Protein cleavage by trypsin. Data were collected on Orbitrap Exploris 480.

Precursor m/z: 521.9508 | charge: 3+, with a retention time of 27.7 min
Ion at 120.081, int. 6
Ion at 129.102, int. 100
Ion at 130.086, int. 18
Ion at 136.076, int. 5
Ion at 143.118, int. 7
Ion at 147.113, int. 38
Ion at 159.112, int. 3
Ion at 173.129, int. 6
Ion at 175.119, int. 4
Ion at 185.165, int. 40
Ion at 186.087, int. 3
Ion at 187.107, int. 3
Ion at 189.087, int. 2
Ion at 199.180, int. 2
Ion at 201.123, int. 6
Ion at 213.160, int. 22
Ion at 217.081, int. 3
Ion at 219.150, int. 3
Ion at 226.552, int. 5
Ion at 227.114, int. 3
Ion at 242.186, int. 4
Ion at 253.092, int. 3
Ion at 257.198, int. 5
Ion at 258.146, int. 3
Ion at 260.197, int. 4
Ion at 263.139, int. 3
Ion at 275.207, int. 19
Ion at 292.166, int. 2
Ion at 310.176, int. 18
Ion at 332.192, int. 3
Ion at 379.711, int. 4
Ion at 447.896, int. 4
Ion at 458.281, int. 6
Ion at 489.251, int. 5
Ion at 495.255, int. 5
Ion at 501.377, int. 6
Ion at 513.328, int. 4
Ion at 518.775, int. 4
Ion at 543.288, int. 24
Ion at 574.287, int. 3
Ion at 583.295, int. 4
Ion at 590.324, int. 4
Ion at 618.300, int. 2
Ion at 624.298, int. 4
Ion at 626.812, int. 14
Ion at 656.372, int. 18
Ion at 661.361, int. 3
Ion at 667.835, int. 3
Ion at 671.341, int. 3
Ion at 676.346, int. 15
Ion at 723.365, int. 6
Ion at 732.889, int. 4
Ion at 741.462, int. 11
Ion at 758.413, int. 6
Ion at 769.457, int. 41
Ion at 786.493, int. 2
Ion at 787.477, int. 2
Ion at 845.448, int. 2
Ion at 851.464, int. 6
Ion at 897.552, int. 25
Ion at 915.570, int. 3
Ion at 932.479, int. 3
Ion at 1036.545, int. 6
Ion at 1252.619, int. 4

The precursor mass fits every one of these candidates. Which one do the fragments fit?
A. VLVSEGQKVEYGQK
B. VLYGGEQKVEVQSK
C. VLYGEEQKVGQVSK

A
Compare the matched b and y ions: 14 for A, 5 for B and 4 for C.

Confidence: 0.99
Marked peaks:
| m/z | ion |
|---|---|
| 129.102 | y1-H2O |
| 130.086 | y1-NH3 |
| 136.076 | immonium Y |
| 147.113 | y1 |
| 185.165 | a2 |
| 213.160 | b2 |
| 258.146 | y2-NH3 |
| 332.192 | y3 |
| 495.255 | y4 |
| 518.775 | y9²⁺ |
| 574.287 | y10-H2O²⁺ |
| 583.295 | y10²⁺ |
| 618.300 | y11-NH3²⁺ |
| 624.298 | y5 |
| 626.812 | y11²⁺ |
| 667.835 | y12-NH3²⁺ |
| 676.346 | y12²⁺ |
| 723.365 | y6 |
| 732.889 | y13²⁺ |
| 851.464 | y7 |
| 1036.545 | y9 |
| 1252.619 | y11 |